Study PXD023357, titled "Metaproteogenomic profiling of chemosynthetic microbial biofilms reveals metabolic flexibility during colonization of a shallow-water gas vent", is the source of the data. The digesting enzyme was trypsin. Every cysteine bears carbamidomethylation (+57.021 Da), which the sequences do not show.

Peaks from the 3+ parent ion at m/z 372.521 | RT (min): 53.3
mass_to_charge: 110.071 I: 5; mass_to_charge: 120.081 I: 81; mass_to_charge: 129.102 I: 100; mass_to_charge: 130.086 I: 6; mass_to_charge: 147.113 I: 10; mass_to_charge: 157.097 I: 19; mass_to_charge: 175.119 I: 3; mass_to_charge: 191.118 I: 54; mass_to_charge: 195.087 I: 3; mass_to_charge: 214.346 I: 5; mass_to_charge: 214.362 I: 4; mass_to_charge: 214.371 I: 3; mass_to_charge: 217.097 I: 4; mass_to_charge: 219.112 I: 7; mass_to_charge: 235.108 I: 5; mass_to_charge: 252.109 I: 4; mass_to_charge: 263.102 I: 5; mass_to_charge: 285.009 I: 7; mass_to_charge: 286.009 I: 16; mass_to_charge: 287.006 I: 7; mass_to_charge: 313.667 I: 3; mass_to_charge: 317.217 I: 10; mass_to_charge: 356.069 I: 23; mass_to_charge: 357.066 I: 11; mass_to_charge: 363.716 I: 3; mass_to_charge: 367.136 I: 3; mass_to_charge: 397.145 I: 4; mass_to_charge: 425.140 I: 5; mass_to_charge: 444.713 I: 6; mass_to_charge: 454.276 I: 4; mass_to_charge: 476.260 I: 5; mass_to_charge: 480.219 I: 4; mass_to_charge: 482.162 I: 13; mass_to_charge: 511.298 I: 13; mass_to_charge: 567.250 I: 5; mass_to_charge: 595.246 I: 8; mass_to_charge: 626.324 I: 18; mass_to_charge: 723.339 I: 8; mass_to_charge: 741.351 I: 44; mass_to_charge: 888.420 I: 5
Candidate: GVAFDDGHGIK
Estimated probability: 0.99
Calculated mass: 1114.5407 Da; Explained intensity: 77%; Bonds covered: 8 of 10; Order not fixed by the main ion series: G1-V2, G9-I10
Explained peaks:
a2+	129.102
Imm-F	120.081
int AF-CO	191.118
y7+	741.351
b2+	157.097
y6+	626.324
y5+	511.298
y1+	147.113
y3+	317.217
y7-H2O+	723.339
int AF	219.112
y1-NH3+	130.086
y8++	444.713
int FD	263.102
int DDGH	425.140
int FD-CO	235.108
Imm-H	110.071
y8+	888.420
y4+	454.276
int GHG	252.109
int DGHG	367.136
int GH	195.087
y6++	313.667